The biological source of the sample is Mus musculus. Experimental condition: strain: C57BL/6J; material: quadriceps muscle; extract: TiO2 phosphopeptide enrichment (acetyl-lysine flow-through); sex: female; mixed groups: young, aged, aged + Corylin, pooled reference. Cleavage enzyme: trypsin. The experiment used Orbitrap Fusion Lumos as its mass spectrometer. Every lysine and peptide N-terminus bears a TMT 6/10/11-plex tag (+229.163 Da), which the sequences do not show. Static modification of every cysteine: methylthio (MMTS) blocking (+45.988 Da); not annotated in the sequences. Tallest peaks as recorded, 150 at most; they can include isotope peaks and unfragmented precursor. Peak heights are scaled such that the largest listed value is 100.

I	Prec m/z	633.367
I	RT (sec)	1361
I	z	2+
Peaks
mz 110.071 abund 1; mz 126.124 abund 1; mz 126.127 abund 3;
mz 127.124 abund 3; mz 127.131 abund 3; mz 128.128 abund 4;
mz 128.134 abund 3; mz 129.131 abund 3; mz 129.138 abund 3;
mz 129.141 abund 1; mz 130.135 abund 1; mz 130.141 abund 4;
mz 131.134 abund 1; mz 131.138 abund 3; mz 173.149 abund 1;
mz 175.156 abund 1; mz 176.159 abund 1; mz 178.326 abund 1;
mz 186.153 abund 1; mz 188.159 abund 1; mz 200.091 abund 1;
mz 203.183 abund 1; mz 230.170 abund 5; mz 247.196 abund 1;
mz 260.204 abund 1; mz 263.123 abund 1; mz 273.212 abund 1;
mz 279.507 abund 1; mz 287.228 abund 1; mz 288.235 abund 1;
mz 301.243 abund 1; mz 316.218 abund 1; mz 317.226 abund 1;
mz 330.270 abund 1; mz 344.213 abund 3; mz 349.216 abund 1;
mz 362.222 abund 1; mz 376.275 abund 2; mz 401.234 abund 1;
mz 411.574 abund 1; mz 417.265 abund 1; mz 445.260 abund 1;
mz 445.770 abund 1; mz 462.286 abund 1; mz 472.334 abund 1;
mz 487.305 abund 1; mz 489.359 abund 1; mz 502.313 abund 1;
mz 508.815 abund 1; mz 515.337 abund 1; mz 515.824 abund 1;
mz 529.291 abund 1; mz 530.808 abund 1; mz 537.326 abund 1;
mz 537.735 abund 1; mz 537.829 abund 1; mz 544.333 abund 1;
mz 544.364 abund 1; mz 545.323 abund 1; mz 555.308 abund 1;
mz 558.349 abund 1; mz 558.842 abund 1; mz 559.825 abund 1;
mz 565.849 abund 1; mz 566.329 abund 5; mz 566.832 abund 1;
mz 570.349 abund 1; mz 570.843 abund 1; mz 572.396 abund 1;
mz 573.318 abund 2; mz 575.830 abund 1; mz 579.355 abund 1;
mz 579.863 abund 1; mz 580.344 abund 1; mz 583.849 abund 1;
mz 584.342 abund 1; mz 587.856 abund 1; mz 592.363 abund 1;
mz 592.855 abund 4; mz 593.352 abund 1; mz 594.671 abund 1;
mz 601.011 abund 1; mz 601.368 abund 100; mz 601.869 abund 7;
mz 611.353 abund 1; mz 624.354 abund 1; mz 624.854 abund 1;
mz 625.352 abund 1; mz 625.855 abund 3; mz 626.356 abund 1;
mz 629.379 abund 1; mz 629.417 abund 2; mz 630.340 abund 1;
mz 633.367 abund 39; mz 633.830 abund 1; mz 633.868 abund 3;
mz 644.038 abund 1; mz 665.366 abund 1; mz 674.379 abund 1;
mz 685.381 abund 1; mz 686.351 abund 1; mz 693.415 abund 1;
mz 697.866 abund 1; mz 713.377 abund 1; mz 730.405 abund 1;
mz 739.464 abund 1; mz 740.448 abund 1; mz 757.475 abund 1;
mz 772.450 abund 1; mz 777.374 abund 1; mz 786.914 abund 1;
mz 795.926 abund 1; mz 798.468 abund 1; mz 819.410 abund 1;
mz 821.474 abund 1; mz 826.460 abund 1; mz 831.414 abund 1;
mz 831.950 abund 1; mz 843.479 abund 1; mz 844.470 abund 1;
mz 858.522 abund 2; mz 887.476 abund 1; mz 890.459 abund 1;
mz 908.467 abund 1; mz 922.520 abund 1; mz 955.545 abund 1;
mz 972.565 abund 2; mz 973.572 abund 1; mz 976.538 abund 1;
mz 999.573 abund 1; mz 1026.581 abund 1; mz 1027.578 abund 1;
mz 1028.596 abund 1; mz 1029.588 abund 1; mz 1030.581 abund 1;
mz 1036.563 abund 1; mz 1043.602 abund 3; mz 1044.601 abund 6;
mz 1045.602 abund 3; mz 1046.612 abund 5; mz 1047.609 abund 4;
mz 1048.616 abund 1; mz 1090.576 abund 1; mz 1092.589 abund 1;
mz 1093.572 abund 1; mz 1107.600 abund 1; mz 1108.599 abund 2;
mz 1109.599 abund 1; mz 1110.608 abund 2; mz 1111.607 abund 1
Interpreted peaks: {"376.28": "y1 +K", "489.36": "y2 +L", "693.42": "y4 +GM[Oxidation]", "821.47": "y5 +Q", "922.52": "y6 +T", "344.21": "b1 +N", "445.26": "b2 +T", "573.32": "b3 +Q", "630.34": "b4 +G", "777.37": "b5 +M[Oxidation]", "890.46": "b6 +L", "472.33": "y2-NH3", "572.40": "y3-CH4SO", "629.42": "y4-CH4SO", "757.48": "y5-CH4SO", "858.52": "y6-CH4SO", "555.31": "b3-H2O", "713.38": "b5-CH4SO", "826.46": "b6-CH4SO", "316.22": "a1", "417.27": "a2", "545.32": "a3", "601.37": "parent-CH4SO^2+", "624.85": "parent-NH3^2+", "633.37": "parent^2+", "230.17": "cleaved tag", "126.12": "reporter ion", "126.13": "reporter ion", "127.12": "reporter ion", "127.13": "reporter ion", "128.13": "reporter ion", "128.13": "reporter ion", "129.13": "reporter ion", "129.14": "reporter ion", "129.14": "reporter ion", "130.14": "reporter ion", "130.14": "reporter ion", "131.13": "reporter ion", "131.14": "reporter ion", "601.87": "parent-CH4SO^2+ 13C", "625.35": "parent-NH3^2+ 13C", "633.87": "parent^2+ 13C"}
Best candidate: NTQGM[Oxidation]LK [very likely]
Calculated monoisotopic mass: 1264.7215 Da | Bond coverage: 6 of 6 | Protein: Myosin-4 (Myh4, Q5SX39) | Protein's organism: Mus musculus